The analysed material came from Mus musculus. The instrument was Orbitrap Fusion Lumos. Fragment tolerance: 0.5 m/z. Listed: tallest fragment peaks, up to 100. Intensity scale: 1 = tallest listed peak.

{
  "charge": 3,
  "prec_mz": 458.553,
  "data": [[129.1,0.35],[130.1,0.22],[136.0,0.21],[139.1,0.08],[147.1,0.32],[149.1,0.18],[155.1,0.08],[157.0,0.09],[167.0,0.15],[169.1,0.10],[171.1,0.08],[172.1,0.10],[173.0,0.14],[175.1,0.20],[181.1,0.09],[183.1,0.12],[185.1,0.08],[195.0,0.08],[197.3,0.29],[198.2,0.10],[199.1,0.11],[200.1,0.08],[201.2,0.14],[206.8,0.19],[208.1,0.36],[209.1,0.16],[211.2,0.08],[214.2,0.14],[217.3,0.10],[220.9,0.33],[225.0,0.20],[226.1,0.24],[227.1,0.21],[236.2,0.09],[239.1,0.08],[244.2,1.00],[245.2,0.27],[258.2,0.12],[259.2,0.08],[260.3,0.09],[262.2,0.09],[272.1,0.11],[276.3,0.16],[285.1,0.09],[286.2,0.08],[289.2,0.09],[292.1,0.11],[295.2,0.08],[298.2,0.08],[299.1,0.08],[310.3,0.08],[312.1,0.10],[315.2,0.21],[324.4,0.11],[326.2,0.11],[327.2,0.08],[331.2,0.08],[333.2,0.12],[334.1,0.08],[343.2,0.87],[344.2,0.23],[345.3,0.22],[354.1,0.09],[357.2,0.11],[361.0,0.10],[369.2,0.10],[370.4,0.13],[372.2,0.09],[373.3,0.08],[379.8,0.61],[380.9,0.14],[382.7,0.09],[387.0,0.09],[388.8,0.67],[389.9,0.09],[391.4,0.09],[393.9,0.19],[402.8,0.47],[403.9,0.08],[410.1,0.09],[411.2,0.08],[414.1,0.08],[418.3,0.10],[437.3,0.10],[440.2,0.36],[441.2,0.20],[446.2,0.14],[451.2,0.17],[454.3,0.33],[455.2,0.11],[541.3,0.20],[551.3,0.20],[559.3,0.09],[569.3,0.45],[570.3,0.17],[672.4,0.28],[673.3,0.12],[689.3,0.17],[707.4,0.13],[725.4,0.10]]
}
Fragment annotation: 129.1 (y1-H2O); 147.1 (y1); 214.2 (b2); 220.9 (b4++); 226.1 (y2-H2O); 244.2 (y2); 315.2 (a3); 326.2 (b3-NH3); 343.2 (b3); 357.2 (y3); 440.2 (b4); 454.3 (y4); 455.2 (y4 M+1); 551.3 (y5 or b5-H2O); 569.3 (b5); 570.3 (b5 M+1)
Proposed peptide: GREPESS[+79.9663]PPLPK (confidence 70%) / GREPES[+79.9663]SPPLPK (confidence 30%)
Protein: PH domain leucine-rich repeat-containing protein phosphatase 2 (Phlpp2, Q8BXA7)
Location: 1173-1184
Measured neutral mass: 1372.637 Da